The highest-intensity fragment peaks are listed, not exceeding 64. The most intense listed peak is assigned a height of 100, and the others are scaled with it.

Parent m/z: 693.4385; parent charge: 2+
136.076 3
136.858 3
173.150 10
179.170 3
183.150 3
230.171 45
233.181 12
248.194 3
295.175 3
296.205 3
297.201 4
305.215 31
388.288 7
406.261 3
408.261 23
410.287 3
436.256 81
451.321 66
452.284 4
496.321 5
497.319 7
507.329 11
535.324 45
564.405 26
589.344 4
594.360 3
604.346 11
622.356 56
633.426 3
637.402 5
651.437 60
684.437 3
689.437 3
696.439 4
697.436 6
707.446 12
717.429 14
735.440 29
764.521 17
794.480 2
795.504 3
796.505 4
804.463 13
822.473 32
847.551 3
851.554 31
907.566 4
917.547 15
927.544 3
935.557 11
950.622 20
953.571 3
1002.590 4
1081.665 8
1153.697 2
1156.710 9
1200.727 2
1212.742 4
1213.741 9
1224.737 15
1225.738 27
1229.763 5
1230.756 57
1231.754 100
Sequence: [TMTpro]-MVSISLK[TMTpro] (almost certain)
PTMs: a TMTpro tag on the N-terminus and a TMTpro tag on K7; Elemental formula: C50[13C]14H114N10[15N]4O16S; Mass error: +1.1 ppm; Matched intensity: 61%; Cleavages seen: 6 of 6; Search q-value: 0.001; Taxon: Homo sapiens; Neutral mass: 1384.862 Da; Cleavage: one end was not made by the enzyme
Fragment ions: 436.26 = b1, 451.32 = y1, 651.44 = y3, 622.36 = b3, 535.32 = b2, 822.47 = b5, 305.22 = intact tag, 851.55 = y5, 735.44 = b4, 564.41 = y2, 408.26 = a1, 950.62 = y6, 764.52 = y4, 917.55 = b6-H2O, 717.43 = b4-H2O, 804.46 = b5-H2O, 707.45 = a4, 604.35 = b3-H2O, 935.56 = b6, 507.33 = a2, 907.57 = a6, 594.36 = a3, 633.43 = y3-H2O, 684.44 = precursor-H2O++, 794.48 = a5

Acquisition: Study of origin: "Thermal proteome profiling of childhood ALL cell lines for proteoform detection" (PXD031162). The sample was obtained from Homo sapiens. Thermal proteome profiling of 20 childhood B cell precursor acute lymphoblastic leukemia cell lines was used to detect functional proteoform groups from peptide melting curves and to link proteoform thermal stability to drug sensitivity. Each TMTpro 16-plex set combines eight heating temperatures (41–63 °C) of two cell lines and was deeply fractionated by HiRIEF before LC-MS/MS. Sample conditions: material: cells; health: childhood B cell precursor acute lymphoblastic leukemia; extract: soluble protein after heat treatment; fraction: 56. Protein digestion was performed with trypsin. Data were collected with HCD fragmentation on Q Exactive HF.